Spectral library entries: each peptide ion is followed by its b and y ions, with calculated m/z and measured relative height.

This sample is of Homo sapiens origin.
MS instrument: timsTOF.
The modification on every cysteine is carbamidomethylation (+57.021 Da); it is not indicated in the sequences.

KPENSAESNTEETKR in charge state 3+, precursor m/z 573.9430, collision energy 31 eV
(382.20 879) [y6++]
(404.26 305) [y3+]
(469.24 489) [b4+]
(482.74 744) [y8++]
(533.30 489) [y4+]
(556.27 432) [b5+]
(582.78 645) [y10++]
(627.31 545) [b6+]
(662.35 581) [y5+]
(683.32 517) [y12++]
(709.31 411) [b13++]
(747.84 999) [y13++]
(756.35 418) [b7+]
(763.39 390) [y6+]
(796.36 617) [y14++]
(843.38 205) [b8+]
(877.44 376) [y7+]
(957.43 376) [b9+]
(964.47 276) [y8+]
(1093.51 326) [y9+]

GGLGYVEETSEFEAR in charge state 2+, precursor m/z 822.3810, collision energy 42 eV
(228.13 511) [b3+]
(246.16 779) [y2+]
(285.16 330) [b4+]
(375.20 614) [y3+]
(448.22 865) [b5+]
(522.27 629) [y4+]
(547.29 566) [b6+]
(651.31 464) [y5+]
(676.33 385) [b7+]
(738.34 999) [y6+]
(805.37 252) [b8+]
(839.39 708) [y7+]
(968.43 802) [y8+]
(1097.47 952) [y9+]
(1196.54 102) [y10+]
(1359.61 315) [y11+]
(1416.63 181) [y12+]

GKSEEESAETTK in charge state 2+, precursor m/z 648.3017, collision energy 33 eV
(349.21 666) [y3+]
(402.20 285) [b4+]
(478.25 773) [y4+]
(531.24 297) [b5+]
(549.29 107) [y5+]
(636.32 714) [y6+]
(660.28 654) [b6+]
(765.36 701) [y7+]
(894.41 523) [y8+]
(1023.45 999) [y9+]
(1110.48 583) [y10+]

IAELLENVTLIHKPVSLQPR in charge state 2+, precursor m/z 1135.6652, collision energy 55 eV
(427.26 999) [b4+]
(669.38 117) [b6+]
(796.47 610) [y7+]
(882.49 649) [b8+]
(924.56 947) [y8+]
(1061.62 441) [y9+]
(1174.71 675) [y10+]
(1209.71 493) [b11+]
(1287.79 908) [y11+]
(1346.77 986) [b12+]
(1474.86 441) [b13+]

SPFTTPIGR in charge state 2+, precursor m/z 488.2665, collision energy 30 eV
(433.21 209) [b4+]
(442.28 700) [y4+]
(543.32 849) [y5+]
(644.37 790) [y6+]
(791.44 999) [y7+]
(888.49 126) [y8+]

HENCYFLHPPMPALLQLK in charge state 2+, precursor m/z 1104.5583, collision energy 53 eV
(388.26 590) [y3+]
(704.25 999) [b5+]
(782.51 726) [y7+]
(851.31 484) [b6+]
(964.40 757) [b7+]
(1101.46 939) [b8+]
(1107.66 348) [y10+]
(1198.51 818) [b9+]

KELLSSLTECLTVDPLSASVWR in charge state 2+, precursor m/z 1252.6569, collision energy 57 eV
(371.23 756) [b3+]
(460.27 435) [y3+]
(484.31 986) [b4+]
(618.34 269) [y5+]
(872.51 999) [b8+]
(915.50 922) [y8+]
(1230.65 423) [y11+]

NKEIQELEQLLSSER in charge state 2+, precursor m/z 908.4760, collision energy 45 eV
(372.19 412) [b3+]
(391.19 77) [y3+]
(478.23 503) [y4+]
(485.27 230) [b4+]
(591.31 699) [y5+]
(613.33 440) [b5+]
(704.39 636) [y6+]
(742.37 999) [b6+]
(832.45 503) [y7+]
(961.49 678) [y8+]
(1074.58 335) [y9+]
(1112.56 657) [b9+]
(1203.62 133) [y10+]
(1331.68 314) [y11+]
(1444.76 957) [y12+]

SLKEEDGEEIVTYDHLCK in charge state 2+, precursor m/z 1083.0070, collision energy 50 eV
(329.22 999) [b3+]
(420.23 578) [y3+]
(458.26 401) [b4+]
(557.29 347) [y4+]
(587.30 659) [b5+]
(672.31 387) [y5+]
(702.33 584) [b6+]
(759.35 544) [b7+]
(835.38 251) [y6+]
(888.39 272) [b8+]
(936.42 476) [y7+]
(1035.49 333) [y8+]
(1130.52 170) [b10+]
(1148.58 462) [y9+]
(1229.59 150) [b11+]

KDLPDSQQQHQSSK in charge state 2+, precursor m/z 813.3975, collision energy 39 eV
(357.21 999) [b3+]
(569.29 307) [b5+]
(586.29 683) [y5+]
(842.41 384) [y7+]
(1040.50 435) [b9+]
(1057.50 726) [y9+]
(1269.58 444) [y11+]

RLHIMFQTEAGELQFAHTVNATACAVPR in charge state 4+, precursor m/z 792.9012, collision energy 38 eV
(272.17 752) [y2+]
(399.73 999) [b6++]
(407.25 706) [b3+]
(442.28 394) [y4+]
(463.76 760) [b7++]
(514.28 944) [b8++]
(520.34 926) [b4+]
(578.80 522) [b9++]
(602.31 697) [y5+]
(614.32 715) [b10++]
(642.83 596) [b11++]
(648.83 513) [y12++]
(651.38 578) [b5+]
(673.35 825) [y6+]
(707.35 733) [b12++]
(757.88 586) [y14++]
(774.39 898) [y7+]
(798.44 559) [b6+]
(821.91 687) [y15++]
(845.43 101) [y8+]
(926.50 513) [b7+]
(959.47 651) [y9+]
(971.48 861) [y18++]
(1007.00 715) [y19++]
(1058.54 321) [y10+]
(1071.52 522) [y20++]
(1156.59 641) [b9+]
(1159.59 211) [y11+]
(1162.58 284) [b20++]
(1186.08 467) [y22++]
(1259.61 632) [y23++]
(1296.65 229) [y12+]

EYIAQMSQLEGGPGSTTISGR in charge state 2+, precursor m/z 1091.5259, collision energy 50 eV
(293.11 707) [b2+]
(319.17 901) [y3+]
(406.20 975) [b3+]
(432.26 110) [y4+]
(477.23 755) [b4+]
(533.30 828) [y5+]
(605.29 609) [b5+]
(634.35 695) [y6+]
(736.33 962) [b6+]
(823.37 134) [b7+]
(875.46 962) [y9+]
(932.48 634) [y10+]
(989.50 634) [y11+]
(1064.51 585) [b9+]
(1118.54 548) [y12+]
(1193.55 999) [b10+]
(1231.63 451) [y13+]
(1359.69 707) [y14+]
(1446.72 329) [y15+]
(1577.76 292) [y16+]

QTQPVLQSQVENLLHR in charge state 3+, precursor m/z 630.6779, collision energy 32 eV
(358.17 623) [b3+]
(425.26 563) [y3+]
(538.35 556) [y4+]
(652.39 398) [y5+]
(718.40 999) [y12++]
(766.93 173) [y13++]
(781.43 526) [y6+]
(830.96 579) [y14++]
(880.50 443) [y7+]
(881.48 315) [y15++]
(1095.59 165) [y9+]
(1223.65 323) [y10+]

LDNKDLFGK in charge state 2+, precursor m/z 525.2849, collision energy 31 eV
(351.20 999) [y3+]
(464.29 897) [y4+]
(471.26 409) [b4+]
(579.31 354) [y5+]
(699.37 197) [b6+]
(707.41 205) [y6+]
(821.45 252) [y7+]
(846.44 244) [b7+]
(936.48 928) [y8+]